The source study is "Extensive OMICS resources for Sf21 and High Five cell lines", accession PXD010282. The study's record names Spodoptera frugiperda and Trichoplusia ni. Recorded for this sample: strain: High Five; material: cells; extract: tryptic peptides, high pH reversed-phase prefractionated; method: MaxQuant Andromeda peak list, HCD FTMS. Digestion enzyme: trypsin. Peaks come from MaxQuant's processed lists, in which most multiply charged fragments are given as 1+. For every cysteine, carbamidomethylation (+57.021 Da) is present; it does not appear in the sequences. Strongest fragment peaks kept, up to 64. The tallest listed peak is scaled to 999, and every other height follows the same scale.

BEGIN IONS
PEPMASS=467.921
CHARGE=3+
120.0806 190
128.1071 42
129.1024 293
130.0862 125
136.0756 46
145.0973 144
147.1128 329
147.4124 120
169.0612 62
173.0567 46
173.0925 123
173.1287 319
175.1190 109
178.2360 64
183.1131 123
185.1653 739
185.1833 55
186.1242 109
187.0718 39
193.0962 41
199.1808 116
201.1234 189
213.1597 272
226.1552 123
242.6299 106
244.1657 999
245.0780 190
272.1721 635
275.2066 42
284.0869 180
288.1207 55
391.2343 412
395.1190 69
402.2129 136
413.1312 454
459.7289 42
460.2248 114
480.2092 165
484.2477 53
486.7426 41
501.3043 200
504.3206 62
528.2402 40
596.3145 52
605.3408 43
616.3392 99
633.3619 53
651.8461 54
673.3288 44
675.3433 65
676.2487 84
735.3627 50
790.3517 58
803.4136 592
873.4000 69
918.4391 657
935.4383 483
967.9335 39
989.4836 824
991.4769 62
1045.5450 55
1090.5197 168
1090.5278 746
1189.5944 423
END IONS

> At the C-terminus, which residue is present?
That is lysine (K).

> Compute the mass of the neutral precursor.
Evaluating 3 × (m/z − 1.00728) gives 1400.741 Da.

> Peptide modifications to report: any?
Nope.

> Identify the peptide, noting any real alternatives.
VLVTADGAWRGEK, probability 99%

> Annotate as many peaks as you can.
129.1024 is y1-H2O | 130.0862 is y1-NH3 | 147.1128 is y1 | 185.1653 is a2 | 213.1597 is b2 | 288.1207 is internal TAD | 402.2129 is y7 2+ | 459.7289 is y8 2+ | 651.8461 is y12 2+ | 803.4136 is y7 | 918.4391 is y8 | 989.4836 is y9 | 1090.5278 is y10 | 1189.5944 is y11

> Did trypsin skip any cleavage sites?
1 altogether: after R10.